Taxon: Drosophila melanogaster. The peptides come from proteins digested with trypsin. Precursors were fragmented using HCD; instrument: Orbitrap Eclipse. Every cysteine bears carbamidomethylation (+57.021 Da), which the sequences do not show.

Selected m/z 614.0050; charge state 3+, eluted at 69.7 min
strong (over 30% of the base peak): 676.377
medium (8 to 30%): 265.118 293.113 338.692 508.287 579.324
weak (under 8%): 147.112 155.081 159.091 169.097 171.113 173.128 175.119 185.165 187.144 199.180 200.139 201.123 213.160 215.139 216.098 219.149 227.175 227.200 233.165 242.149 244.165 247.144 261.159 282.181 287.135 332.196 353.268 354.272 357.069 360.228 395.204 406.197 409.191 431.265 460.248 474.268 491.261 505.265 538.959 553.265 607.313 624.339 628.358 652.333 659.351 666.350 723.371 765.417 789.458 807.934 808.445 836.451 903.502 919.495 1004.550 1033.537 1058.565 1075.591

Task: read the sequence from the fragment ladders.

Precursor m/z 614.0050 at 3+ works out to 1838.993 Da neutral mass.

y-ion series, C-terminus onward, starting at 19.018 (water plus a proton):
y1 175.119: +156.101 = R
y3 395.204: +220.085 = a gap (could be G + Y, in either order)
y4 508.287: +113.083 = L/I
y5 579.324: +71.037 = A
y6 676.377: +97.053 = P
y7 789.458: +113.081 = L/I
y8 903.502: +114.044 = N
y9 1004.550: +101.048 = T
y10 1075.591: +71.041 = A
Beyond the last y ion, up to the whole peptide (MH+): 764.41 = a gap (residues unknown)

b ions in order from the N-terminus, measured from a proton (1.007):
b2 293.113: +292.106 = a gap (could be E + Y, in either order)
b3 406.197: +113.084 = L/I
b4 505.265: +99.068 = V
b5 652.333: +147.068 = F
b6 765.417: +113.084 = L/I
b7 836.451: +71.034 = A

What the steps support is [292.106 Da]LVFLATNLPAL[220.085 Da]R; they leave the rest open. Mass does not tell L from I, so L stands for either.

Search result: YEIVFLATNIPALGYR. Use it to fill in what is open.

292.106 Da is YE, whose residues add up to 292.106.
220.085 Da is GY, whose residues add up to 220.085.
Whole peptide: calculated 1838.993 Da, measured 1838.993.

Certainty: very high
Annotated peaks: 175.119 -> y1, 395.204 -> y3, 508.287 -> y4, 579.324 -> y5, 676.377 -> y6, 338.692 -> y6 2+, 789.458 -> y7, 903.502 -> y8, 1004.550 -> y9, 1075.591 -> y10, 293.113 -> b2, 406.197 -> b3, 505.265 -> b4, 652.333 -> b5, 765.417 -> b6, 836.451 -> b7, 491.261 -> y4-NH3, 659.351 -> y6-NH3, 1058.565 -> y10-NH3, 919.495 -> b8-H2O, 1033.537 -> b9-H2O, 265.118 -> a2, 624.339 -> a5, 169.097 -> internal PA, 171.113 -> internal LG, 185.165 -> internal IV-CO, 213.160 -> internal IV, 216.098 -> internal TN, 219.149 -> internal VF-CO, 233.165 -> internal FL-CO, 242.149 -> internal ALG, 247.144 -> internal VF, 261.159 -> internal FL, 282.181 -> internal IPA, 287.135 -> internal ATN, 332.196 -> internal FLA, 360.228 -> internal IVF, 431.265 -> internal VFLA